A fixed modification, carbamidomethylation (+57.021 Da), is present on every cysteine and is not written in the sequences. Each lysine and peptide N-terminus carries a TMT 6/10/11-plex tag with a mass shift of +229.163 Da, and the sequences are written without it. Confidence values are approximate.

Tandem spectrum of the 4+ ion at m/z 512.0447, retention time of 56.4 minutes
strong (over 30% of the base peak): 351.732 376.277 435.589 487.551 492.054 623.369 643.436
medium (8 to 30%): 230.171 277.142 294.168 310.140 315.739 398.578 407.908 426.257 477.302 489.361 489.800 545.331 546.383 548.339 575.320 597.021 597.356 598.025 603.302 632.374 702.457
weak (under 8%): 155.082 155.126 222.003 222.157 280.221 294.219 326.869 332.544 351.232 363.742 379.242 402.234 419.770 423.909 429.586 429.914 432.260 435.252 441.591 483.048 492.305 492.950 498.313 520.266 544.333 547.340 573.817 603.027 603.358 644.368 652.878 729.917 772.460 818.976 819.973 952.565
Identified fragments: 351.732 -> b2^2; 487.551 -> p-H3PO4^4; 643.436 -> y4; 376.277 -> y1; 623.369 -> y9-H3PO4^2; 230.171 -> whole tag; 489.800 -> b4-NH3^2; 546.383 -> y3; 407.908 -> b6^3; 489.361 -> y2; 702.457 -> b2; 294.168 -> internal HR; 652.878 -> b7-H3PO4^2; 729.917 -> b9-H3PO4^2; 498.313 -> b4^2; 952.565 -> y7-H3PO4; 294.219 -> b1^2; 332.544 -> b4^3; 155.082 -> internal PG; 363.742 -> y5-H3PO4^2; 520.266 -> internal HRPE
ID: KDHRPET(+79.97)PGIK (0.99)
Elemental formula: C79[13C]12H153N21[15N]3O26P | Monoisotopic mass: 2044.1439 Da | Precursor mass error: +2.8 ppm | Share of listed intensity explained: 51% | Bond coverage: 8 of 10 | Taxon: Mus musculus | Neutral mass: 2044.150 Da

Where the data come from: Sample origin: Mus musculus. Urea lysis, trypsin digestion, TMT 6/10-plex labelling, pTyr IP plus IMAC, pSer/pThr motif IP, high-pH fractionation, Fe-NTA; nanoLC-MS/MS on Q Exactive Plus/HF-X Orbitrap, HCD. Experimental condition: method: TMT labelled, phosphopeptide enrichment, LC-MS/MS. Proteolytic enzyme: trypsin. Fragmentation used: HCD.